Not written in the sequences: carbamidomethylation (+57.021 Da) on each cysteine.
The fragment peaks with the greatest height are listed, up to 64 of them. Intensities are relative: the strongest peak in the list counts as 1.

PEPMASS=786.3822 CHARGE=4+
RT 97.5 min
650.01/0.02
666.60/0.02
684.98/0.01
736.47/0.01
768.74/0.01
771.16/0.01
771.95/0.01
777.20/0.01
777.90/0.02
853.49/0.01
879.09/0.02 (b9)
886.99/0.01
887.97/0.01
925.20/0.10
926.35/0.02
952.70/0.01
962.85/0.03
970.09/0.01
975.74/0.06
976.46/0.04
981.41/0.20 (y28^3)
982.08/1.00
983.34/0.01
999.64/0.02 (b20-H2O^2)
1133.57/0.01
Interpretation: TVGINTGHVGTSDFTLEDGDRSFAVAQGYK
Confidence: highly likely
Not ruled out: nothing close
Modified residues: none | Monoisotopic mass: 3141.5003 Da | Precursor mass error: -0.2 ppm | Residues the ladder does not order: T1-V2, G3-V9, G10-K30

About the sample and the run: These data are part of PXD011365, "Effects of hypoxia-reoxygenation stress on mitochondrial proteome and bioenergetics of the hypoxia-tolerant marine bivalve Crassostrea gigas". Material from Magallana gigas was analysed. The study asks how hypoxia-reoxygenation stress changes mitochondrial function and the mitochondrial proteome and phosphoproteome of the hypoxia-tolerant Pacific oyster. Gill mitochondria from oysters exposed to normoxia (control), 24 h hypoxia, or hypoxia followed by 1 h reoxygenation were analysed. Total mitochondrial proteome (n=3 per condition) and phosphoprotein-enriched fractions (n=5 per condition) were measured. Experimental condition: material: gill mitochondria; extract: phosphoprotein-enriched mitochondrial proteins. Digestion was done with trypsin. These are CID spectra. Fragment tolerance: 0.5 m/z.